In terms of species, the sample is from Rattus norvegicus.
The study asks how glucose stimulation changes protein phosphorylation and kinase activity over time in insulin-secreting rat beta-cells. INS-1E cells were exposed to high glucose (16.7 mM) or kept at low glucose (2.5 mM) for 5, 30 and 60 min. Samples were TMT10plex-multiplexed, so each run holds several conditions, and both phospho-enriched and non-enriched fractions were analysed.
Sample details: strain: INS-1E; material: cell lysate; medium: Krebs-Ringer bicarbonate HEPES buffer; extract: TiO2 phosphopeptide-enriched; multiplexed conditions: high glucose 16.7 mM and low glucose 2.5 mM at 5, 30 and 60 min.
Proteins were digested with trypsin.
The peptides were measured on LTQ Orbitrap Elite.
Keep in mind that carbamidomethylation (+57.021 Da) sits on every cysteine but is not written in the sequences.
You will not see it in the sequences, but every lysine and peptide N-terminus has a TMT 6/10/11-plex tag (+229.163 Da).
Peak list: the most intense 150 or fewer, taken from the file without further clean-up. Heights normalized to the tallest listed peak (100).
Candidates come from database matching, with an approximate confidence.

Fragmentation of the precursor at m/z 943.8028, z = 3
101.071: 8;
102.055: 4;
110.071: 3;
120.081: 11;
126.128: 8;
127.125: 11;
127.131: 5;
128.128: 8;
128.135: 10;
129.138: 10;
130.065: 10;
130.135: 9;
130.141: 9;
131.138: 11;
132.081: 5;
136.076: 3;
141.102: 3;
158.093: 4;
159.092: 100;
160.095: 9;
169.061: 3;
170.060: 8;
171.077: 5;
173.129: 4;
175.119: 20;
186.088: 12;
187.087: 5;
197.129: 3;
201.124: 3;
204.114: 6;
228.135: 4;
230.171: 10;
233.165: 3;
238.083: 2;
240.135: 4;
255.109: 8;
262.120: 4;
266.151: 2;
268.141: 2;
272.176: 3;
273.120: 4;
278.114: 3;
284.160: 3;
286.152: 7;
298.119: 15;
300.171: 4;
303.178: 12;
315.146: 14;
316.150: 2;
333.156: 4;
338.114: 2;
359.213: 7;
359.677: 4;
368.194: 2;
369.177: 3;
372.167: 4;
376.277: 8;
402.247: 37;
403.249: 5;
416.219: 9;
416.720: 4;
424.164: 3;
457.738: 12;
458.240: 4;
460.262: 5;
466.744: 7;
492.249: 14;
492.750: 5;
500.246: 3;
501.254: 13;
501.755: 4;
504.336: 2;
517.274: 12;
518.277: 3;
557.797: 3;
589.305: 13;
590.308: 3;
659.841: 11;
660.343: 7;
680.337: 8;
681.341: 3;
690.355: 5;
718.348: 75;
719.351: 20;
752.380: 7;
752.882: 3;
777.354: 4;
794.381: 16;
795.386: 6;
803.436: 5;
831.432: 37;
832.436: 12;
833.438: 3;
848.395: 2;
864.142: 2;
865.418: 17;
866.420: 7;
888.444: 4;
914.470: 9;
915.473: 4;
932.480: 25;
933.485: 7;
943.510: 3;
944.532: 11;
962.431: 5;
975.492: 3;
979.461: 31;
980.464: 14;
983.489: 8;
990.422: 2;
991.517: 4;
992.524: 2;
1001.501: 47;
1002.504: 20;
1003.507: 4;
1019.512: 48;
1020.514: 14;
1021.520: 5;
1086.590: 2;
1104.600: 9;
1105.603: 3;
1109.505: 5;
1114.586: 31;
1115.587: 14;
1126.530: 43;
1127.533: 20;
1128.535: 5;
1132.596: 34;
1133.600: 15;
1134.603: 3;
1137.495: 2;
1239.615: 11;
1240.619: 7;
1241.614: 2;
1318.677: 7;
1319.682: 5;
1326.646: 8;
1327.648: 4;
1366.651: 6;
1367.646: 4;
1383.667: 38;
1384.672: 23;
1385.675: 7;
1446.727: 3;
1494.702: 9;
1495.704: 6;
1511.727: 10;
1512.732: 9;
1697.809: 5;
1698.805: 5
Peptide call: ETEEITSLWQGSLFNANYDVQR (confidence 0.99)
Formula: C122[13C]4H190N31[15N]O42; Calculated mass: 2828.3820 Da; Share of listed intensity explained: 83%; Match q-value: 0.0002; Measured neutral mass: 2828.387 Da
Assignments: 101.07 [imm Q] | 102.06 [imm E] | 120.08 [imm F] | 126.13 [reporter ion] | 127.13 [reporter ion] | 127.13 [reporter ion] | 128.13 [reporter ion] | 128.14 [reporter ion] | 129.14 [reporter ion] | 130.14 [reporter ion] | 130.14 [reporter ion] | 131.14 [reporter ion] | 136.08 [imm Y] | 158.09 [y1-NH3] | 159.09 [imm W] | 160.10 [imm W isotope] | 173.13 [internal SL-CO] | 175.12 [y1] | 186.09 [internal QG] | 201.12 [internal SL] | 228.14 [internal VQ] | 230.17 [cleaved tag] | 255.11 [internal QGS-H2O] | 262.12 [internal FN] | 272.18 [internal LW-CO] | 273.12 [internal QGS] | 278.11 [internal NY] | 286.15 [y2-NH3] | 300.17 [internal LW] | 303.18 [y2] | 315.15 [internal WQ] | 316.15 [internal WQ isotope] | 333.16 [internal FNA] | 359.21 [b1] | 372.17 [internal WQG] | 402.25 [y3] | 403.25 [y3 isotope] | 460.26 [b2] | 500.25 [y4-NH3] | 517.27 [y4] | 518.28 [y4 isotope] | 589.31 [b3] | 590.31 [b3 isotope] | 680.34 [y5] | 681.34 [y5 isotope] | 690.36 [a4] | 718.35 [b4] | 719.35 [b4 isotope] | 777.35 [y6-NH3] | 794.38 [y6] | 795.39 [y6 isotope] | 803.44 [a5] | 831.43 [b5] | 832.44 [b5 isotope] | 833.44 [b5 2nd isotope] | 848.40 [y7-NH3] | 865.42 [y7] | 866.42 [y7 isotope] | 914.47 [b6-H2O] | 915.47 [b6-H2O isotope] | 932.48 [b6] | 933.49 [b6 isotope] | 962.43 [y8-NH3] | 979.46 [y8] | 980.46 [y8 isotope] | 991.52 [a7] | 992.52 [a7 isotope] | 1001.50 [b7-H2O] | 1002.50 [b7-H2O isotope] | 1003.51 [b7-H2O 2nd isotope] | 1019.51 [b7] | 1020.51 [b7 isotope] | 1021.52 [b7 2nd isotope] | 1104.60 [a8] | 1105.60 [a8 isotope] | 1109.51 [y9-NH3] | 1114.59 [b8-H2O] | 1115.59 [b8-H2O isotope] | 1126.53 [y9] | 1127.53 [y9 isotope] | 1128.54 [y9 2nd isotope] | 1132.60 [b8] | 1133.60 [b8 isotope] | 1134.60 [b8 2nd isotope] | 1239.62 [y10] | 1240.62 [y10 isotope] | 1241.61 [y10 2nd isotope] | 1318.68 [b9] | 1319.68 [b9 isotope] | 1326.65 [y11] | 1327.65 [y11 isotope] | 1366.65 [y12-NH3] | 1367.65 [y12-NH3 isotope] | 1383.67 [y12] | 1384.67 [y12 isotope] | 1385.68 [y12 2nd isotope] | 1446.73 [b10] | 1494.70 [y13-NH3] | 1495.70 [y13-NH3 isotope] | 1511.73 [y13] | 1512.73 [y13 isotope] | 1697.81 [y14] | 1698.81 [y14 isotope]